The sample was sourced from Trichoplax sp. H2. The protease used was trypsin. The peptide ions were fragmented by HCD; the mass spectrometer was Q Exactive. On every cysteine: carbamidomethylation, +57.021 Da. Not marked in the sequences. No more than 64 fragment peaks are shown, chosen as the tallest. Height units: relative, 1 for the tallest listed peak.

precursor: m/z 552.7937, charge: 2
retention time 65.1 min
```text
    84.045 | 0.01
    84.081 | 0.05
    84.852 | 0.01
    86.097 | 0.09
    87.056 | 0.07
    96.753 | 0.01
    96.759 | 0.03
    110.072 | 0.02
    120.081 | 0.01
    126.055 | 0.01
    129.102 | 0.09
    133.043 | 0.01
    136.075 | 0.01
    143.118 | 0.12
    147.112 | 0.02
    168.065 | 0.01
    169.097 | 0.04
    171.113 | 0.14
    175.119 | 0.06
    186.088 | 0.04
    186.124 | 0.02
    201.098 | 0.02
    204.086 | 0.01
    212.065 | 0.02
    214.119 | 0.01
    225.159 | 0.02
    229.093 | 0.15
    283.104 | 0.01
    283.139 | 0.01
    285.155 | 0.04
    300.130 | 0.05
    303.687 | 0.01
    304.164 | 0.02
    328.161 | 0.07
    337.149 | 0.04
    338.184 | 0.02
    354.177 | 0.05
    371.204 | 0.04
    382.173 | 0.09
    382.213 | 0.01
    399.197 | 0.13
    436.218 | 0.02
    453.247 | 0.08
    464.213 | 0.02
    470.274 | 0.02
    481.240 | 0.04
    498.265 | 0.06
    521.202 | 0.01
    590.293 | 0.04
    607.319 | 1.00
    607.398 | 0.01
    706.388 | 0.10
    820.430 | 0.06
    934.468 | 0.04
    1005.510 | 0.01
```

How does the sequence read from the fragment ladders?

In neutral form, the 2+ precursor at m/z 552.7937 has a mass of 1103.573 Da.

Stepping through the y ions from the C-terminus, beginning from water plus a proton (19.018):
y1 175.119: +156.101 = R
y2 338.184: +163.065 = Y
y ion 607.319: +269.135 = a stretch that the mass alone does not identify
y ion 706.388: +99.069 = V
y ion 820.430: +114.042 = N
y ion 934.468: +114.038 = N
y ion 1005.510: +71.042 = A
Subtracting the last y ion from MH+: 99.07 = V

In the b series, reading runs from the N-terminus and begins at a proton (1.007):
b2 171.113: +170.106 = a gap that could be A + V, or G + L/I
b3 285.155: +114.042 = N
b4 399.197: +114.042 = N
b5 498.265: +99.068 = V

The steps fix VANNV<gap 269.135>YR, where a mass stands for residues that they leave open.

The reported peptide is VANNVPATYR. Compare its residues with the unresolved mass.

- PAT: calculated 269.138, observed 269.135
The peptide's calculated mass is 1103.572 Da.

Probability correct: 0.99
Fragment annotation:
imm. N	87.056
imm. Y	136.075
a2	143.118
int PA	169.097
b2	171.113
y1	175.119
int AN	186.088
int NV-CO	186.124
int NN-CO	201.098
int NV	214.119
int NN	229.093
b3	285.155
int ANN	300.130
y5++	304.164
int NNV	328.161
y2	338.184
a4	371.204
b4-NH3	382.173
b4	399.197
a5	470.274
b5-NH3	481.240
b5	498.265
y5-NH3	590.293
y5	607.319
y6	706.388
y7	820.430
y8	934.468
y9	1005.510